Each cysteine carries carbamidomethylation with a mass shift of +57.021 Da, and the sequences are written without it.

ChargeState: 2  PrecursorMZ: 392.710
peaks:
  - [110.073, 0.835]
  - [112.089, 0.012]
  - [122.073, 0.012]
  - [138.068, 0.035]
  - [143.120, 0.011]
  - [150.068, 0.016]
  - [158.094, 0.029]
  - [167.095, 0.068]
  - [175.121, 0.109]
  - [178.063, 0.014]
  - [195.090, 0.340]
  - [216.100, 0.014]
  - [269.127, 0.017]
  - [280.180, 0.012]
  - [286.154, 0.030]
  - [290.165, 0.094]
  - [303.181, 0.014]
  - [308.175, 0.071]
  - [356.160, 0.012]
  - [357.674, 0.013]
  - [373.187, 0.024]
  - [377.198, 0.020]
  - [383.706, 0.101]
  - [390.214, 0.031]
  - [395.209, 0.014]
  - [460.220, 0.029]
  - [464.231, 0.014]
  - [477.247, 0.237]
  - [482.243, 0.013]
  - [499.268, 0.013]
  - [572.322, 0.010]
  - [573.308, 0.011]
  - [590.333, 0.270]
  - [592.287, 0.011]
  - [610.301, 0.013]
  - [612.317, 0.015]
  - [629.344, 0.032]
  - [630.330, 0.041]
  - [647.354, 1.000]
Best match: HGISSQR (0.99)
Bonds covered: 6 of 6; Precursor neutral mass: 783.405 Da
Peaks accounted for: 175.121 -> y1, 303.181 -> y2, 390.214 -> y3, 477.247 -> y4, 590.333 -> y5, 647.354 -> y6, 195.090 -> b2, 308.175 -> b3, 395.209 -> b4, 482.243 -> b5, 610.301 -> b6, 158.094 -> y1-NH3, 286.154 -> y2-NH3, 373.187 -> y3-NH3, 460.220 -> y4-NH3, 572.322 -> y5-H2O, 573.308 -> y5-NH3, 629.344 -> y6-H2O, 630.330 -> y6-NH3, 290.165 -> b3-H2O, 377.198 -> b4-H2O, 464.231 -> b5-H2O, 592.287 -> b6-H2O, 167.095 -> a2, 280.180 -> a3, 383.706 -> p-H2O 2+, 216.100 -> internal SQ, 110.073 -> imm H, 112.089 -> imm R-NH3

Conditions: The sample under study is from Homo sapiens. Protease used: trypsin. Ions fragmented via HCD.